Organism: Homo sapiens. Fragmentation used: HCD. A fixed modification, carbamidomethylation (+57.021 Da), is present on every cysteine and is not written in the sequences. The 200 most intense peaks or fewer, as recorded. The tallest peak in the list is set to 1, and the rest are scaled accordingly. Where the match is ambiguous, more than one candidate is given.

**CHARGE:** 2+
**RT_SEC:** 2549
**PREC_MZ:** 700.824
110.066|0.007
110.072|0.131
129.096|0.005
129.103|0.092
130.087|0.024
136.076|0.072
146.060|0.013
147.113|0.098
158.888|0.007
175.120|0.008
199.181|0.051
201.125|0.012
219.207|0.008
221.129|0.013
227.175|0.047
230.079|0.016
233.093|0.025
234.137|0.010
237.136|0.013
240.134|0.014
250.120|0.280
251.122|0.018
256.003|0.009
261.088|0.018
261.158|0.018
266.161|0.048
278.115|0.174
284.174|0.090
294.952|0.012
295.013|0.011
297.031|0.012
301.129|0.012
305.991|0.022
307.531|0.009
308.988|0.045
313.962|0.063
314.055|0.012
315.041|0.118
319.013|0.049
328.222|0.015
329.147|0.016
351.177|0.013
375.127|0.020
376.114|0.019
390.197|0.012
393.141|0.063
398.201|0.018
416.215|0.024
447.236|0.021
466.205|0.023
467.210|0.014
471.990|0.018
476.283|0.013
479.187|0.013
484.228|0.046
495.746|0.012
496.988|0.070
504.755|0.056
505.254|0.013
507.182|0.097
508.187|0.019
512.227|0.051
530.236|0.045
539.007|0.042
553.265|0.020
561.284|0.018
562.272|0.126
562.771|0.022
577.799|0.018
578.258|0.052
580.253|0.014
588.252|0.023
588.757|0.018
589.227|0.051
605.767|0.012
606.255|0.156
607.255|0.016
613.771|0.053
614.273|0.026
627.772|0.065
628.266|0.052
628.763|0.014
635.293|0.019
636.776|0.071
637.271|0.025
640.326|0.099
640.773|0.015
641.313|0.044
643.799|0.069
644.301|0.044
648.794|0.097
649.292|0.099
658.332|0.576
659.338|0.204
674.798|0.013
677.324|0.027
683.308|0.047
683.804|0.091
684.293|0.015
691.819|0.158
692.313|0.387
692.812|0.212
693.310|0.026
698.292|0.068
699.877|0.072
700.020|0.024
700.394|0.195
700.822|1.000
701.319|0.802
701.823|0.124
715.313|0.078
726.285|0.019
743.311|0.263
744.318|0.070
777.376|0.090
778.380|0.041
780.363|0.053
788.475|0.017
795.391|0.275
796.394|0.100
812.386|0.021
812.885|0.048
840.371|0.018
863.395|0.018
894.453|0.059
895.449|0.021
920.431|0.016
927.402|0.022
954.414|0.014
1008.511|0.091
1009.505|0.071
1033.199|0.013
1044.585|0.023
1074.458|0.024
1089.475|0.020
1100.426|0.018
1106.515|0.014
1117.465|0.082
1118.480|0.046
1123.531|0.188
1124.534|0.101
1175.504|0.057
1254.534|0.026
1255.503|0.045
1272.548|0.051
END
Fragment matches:
  110.072 H immonium
  129.103 y1-H2O
  130.087 y1-NH3
  136.076 Y immonium
  147.113 y1
  230.079 internal DN
  237.136 internal VH
  250.120 a2
  251.122 a2 iso1
  261.088 b2-NH3
  266.161 y2-H2O
  278.115 b2
  284.174 y2
  301.129 internal YH
  329.147 internal DNV
  351.177 internal NVH
  375.127 b3-H2O
  376.114 b3-NH3
  393.141 b3
  398.201 y6^2
  447.236 y3
  466.205 internal DNVH
  467.210 internal DNVH iso1
  479.187 a4
  504.755 y8^2
  505.254 y8^2 iso1
  507.182 b4
  508.187 b4 iso1
  512.227 internal HPNY
  553.265 y9-H2O^2
  561.284 y4
  562.272 y9^2
  562.771 y9^2 iso1
  578.258 a5
  588.252 b5-H2O
  589.227 b5-NH3
  606.255 b5
  607.255 b5 iso1
  627.772 b10^2
  635.293 y10-NH3^2
  641.313 y5-NH3
  643.799 y10^2
  644.301 y10^2 iso1
  658.332 y5
  659.338 y5 iso1
  691.819 parent-H2O^2
  692.313 parent-NH3^2
  692.812 parent-NH3^2 iso1
  693.310 parent-NH3^2 iso2
  700.822 parent^2
  701.319 parent^2 iso1
  701.823 parent^2 iso2
  726.285 b6-NH3
  743.311 b6
  744.318 b6 iso1
  795.391 y6
  796.394 y6 iso1
  840.371 b7
  894.453 y7
  895.449 y7 iso1
  954.414 b8
  1008.511 y8
  1089.475 a9
  1106.515 y9-NH3
  1117.465 b9
  1123.531 y9
  1124.534 y9 iso1
  1254.534 b10
Possible identities: {"NYDNVHPNYHK": "firm"}
Mods: none
Calculated mass: 1399.6269 Da
Backbone bonds with an ion: 10 of 10
Protein: Eukaryotic translation initiation factor 3 subunit L (EIF3L, Q9Y262)
Taxon: Homo sapiens
Measured neutral mass: 1399.633 Da
Residues the ladder does not order: none